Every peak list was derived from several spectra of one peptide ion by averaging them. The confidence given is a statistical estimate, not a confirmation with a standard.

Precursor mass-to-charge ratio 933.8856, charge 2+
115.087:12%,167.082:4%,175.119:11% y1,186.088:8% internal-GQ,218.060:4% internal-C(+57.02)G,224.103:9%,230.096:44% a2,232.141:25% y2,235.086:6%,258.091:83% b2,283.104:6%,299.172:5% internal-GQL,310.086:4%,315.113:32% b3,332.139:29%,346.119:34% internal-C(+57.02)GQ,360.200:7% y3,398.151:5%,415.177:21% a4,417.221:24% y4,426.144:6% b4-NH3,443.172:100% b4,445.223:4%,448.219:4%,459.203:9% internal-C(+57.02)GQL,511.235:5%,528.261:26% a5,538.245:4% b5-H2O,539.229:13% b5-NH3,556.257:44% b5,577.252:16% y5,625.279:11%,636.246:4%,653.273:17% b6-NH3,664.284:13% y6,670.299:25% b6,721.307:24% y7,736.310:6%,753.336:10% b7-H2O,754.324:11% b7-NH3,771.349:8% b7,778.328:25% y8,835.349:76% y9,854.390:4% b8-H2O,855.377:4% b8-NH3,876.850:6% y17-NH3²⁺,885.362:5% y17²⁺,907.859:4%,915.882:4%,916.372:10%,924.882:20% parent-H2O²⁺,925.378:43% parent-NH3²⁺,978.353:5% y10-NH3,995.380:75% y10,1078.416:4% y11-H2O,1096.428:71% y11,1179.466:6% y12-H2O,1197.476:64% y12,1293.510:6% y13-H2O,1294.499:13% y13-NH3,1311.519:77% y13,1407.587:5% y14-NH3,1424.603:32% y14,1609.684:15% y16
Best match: PC(+57.02)GQLNTTC(+57.02)GGGSC(+57.02)GQGR - 0.99
Elemental formula: C69H115N27O28S3; Calculated mass: 1865.7567 Da; Intensity explained: 90%; Residues whose order the peaks leave open: none

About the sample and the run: Species sampled: Homo sapiens. Peptide fragmentation: HCD.